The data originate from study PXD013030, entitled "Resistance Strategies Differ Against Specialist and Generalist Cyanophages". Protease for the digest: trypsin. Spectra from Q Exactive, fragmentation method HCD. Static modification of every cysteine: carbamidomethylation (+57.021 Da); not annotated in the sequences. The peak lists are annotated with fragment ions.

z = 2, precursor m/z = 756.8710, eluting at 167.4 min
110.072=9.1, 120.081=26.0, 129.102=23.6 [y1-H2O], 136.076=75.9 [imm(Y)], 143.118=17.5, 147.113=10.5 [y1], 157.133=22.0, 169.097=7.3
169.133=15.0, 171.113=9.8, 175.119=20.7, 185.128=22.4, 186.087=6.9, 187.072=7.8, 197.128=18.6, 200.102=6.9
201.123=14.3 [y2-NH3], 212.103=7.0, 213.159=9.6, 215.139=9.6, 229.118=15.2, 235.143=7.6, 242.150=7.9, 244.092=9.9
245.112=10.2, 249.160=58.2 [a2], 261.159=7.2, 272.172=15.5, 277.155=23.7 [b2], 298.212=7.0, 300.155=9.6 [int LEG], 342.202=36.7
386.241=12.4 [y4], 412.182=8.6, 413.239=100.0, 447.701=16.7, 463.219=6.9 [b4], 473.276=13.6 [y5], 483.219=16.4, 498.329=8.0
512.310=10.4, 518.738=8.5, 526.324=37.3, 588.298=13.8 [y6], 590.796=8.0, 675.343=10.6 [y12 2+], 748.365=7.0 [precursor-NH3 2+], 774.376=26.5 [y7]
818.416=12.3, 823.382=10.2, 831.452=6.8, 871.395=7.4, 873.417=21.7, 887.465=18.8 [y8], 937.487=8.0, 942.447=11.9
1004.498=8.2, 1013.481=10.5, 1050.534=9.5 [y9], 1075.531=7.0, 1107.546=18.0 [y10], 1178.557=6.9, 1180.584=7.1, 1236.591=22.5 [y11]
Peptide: YLEGYLWDSPAAK
Estimated confidence: 99%
Alternative assignments: none
Chemical formula: C72H101N15O21; Precursor error: -1.5 ppm; Intensity explained: 36%; Bond coverage: 10 of 12; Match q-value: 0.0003; Neutral mass: 1511.727 Da; Order not shown by the fragments: P10-A12